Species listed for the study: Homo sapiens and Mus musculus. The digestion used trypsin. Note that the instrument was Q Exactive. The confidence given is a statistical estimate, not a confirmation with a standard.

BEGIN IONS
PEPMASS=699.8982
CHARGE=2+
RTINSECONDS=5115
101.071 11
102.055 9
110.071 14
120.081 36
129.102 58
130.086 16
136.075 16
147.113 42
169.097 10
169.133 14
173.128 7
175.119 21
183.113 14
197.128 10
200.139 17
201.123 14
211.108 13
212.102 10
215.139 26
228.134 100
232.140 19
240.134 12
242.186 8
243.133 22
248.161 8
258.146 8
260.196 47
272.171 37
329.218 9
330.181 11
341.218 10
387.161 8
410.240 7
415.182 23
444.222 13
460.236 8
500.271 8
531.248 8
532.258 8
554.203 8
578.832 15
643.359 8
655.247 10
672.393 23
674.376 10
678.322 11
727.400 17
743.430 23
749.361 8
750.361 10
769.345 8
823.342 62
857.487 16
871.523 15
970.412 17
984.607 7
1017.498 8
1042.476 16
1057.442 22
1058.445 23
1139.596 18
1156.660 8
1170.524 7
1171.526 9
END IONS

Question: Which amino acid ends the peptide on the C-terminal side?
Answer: K = lysine.

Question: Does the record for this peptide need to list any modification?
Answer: No, none.

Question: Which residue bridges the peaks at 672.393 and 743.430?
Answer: Delta = 71.037; match: alanine (A) (residue mass 71.037).

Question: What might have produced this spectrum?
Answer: LEGDIKAPSLDIK - 99%

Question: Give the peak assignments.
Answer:
- 102.055: imm E
- 129.102: y1-H2O+
- 130.086: y1-NH3+
- 147.113: y1+
- 215.139: a2+
- 242.186: y2-H2O+
- 243.133: b2+
- 260.196: y2+
- 415.182: b4+
- 578.832: y11++
- 643.359: y12++
- 672.393: y6+
- 727.400: b7+
- 743.430: y7+
- 871.523: y8+
- 984.607: y9+
- 1139.596: b11+
- 1156.660: y11+